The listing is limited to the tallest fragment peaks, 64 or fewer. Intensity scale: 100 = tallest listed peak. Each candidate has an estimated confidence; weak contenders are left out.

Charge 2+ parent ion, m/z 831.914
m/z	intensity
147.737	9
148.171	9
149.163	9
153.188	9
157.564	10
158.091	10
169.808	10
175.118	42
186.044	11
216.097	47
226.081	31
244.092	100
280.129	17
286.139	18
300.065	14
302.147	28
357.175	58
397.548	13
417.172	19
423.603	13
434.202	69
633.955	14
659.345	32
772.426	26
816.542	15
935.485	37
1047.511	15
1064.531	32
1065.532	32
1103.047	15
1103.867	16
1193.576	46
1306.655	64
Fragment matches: 175.12 y1, 659.35 y5, 772.43 y6, 935.49 y7, 1064.53 y8, 1193.58 y9, 1306.66 y10, 244.09 b2, 357.18 b3, 158.09 y1-NH3, 1047.51 y8-NH3, 226.08 b2-H2O, 216.10 a2, 1065.53 y8 M+1
Possible sequences:
* NEILEEYLLQQDR (near certain, 99%)
Theoretical neutral mass: 1661.8261 Da
Intensity explained: 64%
Cleavages seen: 8 of 12
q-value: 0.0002
Protein: Replication restart protein PriA (priA, A5FE79)
Position in protein: 252-264
Taxon: Flavobacterium johnsoniae
Measured neutral mass: 1661.813 Da
Residues whose order the peaks leave open: N1-E2, L9-D12

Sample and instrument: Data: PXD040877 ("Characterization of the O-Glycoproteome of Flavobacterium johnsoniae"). This sample is of Flavobacterium johnsoniae UW101 origin. The sample: strain: UW101; material: soluble fraction; extract: SDS-PAGE gel bands, trypsin digest. Proteolysis: trypsin. The measurements were made on Orbitrap Fusion Lumos.